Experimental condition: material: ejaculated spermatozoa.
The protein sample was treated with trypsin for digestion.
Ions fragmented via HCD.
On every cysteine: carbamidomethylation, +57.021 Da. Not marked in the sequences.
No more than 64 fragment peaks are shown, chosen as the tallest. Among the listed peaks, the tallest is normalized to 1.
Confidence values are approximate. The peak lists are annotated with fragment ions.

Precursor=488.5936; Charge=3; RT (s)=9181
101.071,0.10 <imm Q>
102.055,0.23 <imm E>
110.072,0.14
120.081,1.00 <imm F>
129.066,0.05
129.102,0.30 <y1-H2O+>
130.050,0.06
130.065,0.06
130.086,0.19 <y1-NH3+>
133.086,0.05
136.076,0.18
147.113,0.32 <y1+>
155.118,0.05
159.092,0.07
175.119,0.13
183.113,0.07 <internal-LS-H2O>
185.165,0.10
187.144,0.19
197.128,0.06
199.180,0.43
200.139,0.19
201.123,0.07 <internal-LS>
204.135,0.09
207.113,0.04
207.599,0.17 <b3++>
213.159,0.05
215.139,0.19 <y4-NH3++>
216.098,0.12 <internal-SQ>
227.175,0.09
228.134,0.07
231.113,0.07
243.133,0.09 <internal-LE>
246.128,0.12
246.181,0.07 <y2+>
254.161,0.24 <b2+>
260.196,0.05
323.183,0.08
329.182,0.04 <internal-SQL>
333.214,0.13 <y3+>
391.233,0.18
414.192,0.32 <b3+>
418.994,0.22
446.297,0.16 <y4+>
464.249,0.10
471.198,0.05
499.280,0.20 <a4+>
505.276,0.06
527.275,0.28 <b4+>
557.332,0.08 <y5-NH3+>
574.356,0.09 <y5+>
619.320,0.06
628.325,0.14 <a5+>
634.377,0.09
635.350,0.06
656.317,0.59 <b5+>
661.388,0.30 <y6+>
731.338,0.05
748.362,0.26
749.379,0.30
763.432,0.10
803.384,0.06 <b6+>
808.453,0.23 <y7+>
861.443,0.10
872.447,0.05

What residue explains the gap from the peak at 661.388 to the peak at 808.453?
The peaks are 147.065 apart, matching phenylalanine (F) with residue mass 147.068.

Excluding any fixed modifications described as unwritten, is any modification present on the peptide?
No, none.

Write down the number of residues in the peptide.
Residues: 12.

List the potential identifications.
RPCLEFSQLSVK, secure, 99%